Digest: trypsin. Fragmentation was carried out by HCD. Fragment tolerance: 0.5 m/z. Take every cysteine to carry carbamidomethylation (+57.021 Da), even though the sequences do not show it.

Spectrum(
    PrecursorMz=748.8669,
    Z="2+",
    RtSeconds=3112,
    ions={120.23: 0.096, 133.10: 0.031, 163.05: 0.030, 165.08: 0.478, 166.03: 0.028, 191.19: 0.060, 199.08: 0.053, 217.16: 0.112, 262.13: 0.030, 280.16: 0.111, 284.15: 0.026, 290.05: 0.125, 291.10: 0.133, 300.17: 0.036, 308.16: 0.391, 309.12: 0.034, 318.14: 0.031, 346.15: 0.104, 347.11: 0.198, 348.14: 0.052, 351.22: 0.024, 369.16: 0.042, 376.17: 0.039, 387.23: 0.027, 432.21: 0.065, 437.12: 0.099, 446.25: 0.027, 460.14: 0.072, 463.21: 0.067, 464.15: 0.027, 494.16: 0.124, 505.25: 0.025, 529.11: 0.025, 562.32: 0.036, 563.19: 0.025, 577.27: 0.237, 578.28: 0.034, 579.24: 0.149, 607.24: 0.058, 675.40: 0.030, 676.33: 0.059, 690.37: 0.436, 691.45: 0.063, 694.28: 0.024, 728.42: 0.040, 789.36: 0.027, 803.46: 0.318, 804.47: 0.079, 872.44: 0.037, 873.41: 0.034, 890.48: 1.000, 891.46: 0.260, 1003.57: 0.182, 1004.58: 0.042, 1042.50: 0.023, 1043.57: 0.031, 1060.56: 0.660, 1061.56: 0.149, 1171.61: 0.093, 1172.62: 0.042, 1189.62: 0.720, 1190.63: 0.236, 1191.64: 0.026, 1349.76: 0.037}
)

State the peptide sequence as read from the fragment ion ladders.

A neutral mass of 1495.719 Da follows from the precursor at m/z 748.8669 with charge 2+.

Reading the y ions from the C-terminus, with water plus a proton (19.018) as the start:
y2 163.05: +144.03 = tentatively G + S, order unknown
y? 463.21: +300.16 = tentatively H + Y, or N + W, order unknown
y? 577.27: +114.06 = N
y? 690.37: +113.10 = L/I
y? 803.46: +113.09 = L/I
y? 890.48: +87.02 = S
y? 1003.57: +113.09 = L/I
y? 1060.56: +56.99 = G
y? 1189.62: +129.06 = E
y? 1349.76: +160.14 = C(+57.02)
Taking the last y ion from MH+ leaves 146.97 = F

Stepping through the b ions from the N-terminus, beginning from a proton (1.007):
b2 308.16: +307.15 = tentatively C(+57.02) + F, or C(+57.02) + M(+15.99), order unknown
b3 437.12: +128.96 = E
b4 494.16: +57.04 = G
b5 607.24: +113.08 = L/I
b6 694.28: +87.04 = S
b? 1190.63: +496.35 = a stretch of undetermined residues

Across the two ladders, b 1190.63 to the complement of y 463.21: 156.11 = R
Across the two ladders, b 1190.63 to the complement of y 163.05: 144.05 = tentatively G + S, order unknown

Putting the steps together: FCEGLSLLNR{144.05}{144.03}. This is not a full sequence. Read L as L or I.

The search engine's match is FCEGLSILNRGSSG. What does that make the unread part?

144.05 = GS (calculated 144.053)
144.03 = SG (calculated 144.053)
Its calculated mass is 1495.709 Da, and the precursor gives 1495.719.

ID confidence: secure, 99%
Labelled peaks: y9 (890.48), y12 (1189.62), y11 (1060.56), y7 (690.37), b2 (308.16), y8 (803.46), y9 13C (891.46), y6 (577.27), b10 (1190.63), y10 (1003.57), y11 13C (1061.56), a5 (579.24), b2-NH3 (291.10), b2-H2O (290.05), b4 (494.16), a2 (280.16), y7²⁺ (346.15), b3 (437.12), y12-H2O (1171.61), y8 13C (804.47), y5 (463.21), y7 13C (691.45), b6-H2O (676.33), b5 (607.24), y10 13C (1004.58), y9-H2O (872.44), y13 (1349.76), y6 13C (578.28), y11-NH3 (1043.57), y13²⁺ (675.40), y2 (163.05), y5-NH3 (446.25), b7-H2O (789.36), y5 13C (464.15), b10 13C (1191.64), b6 (694.28), y11-H2O (1042.50)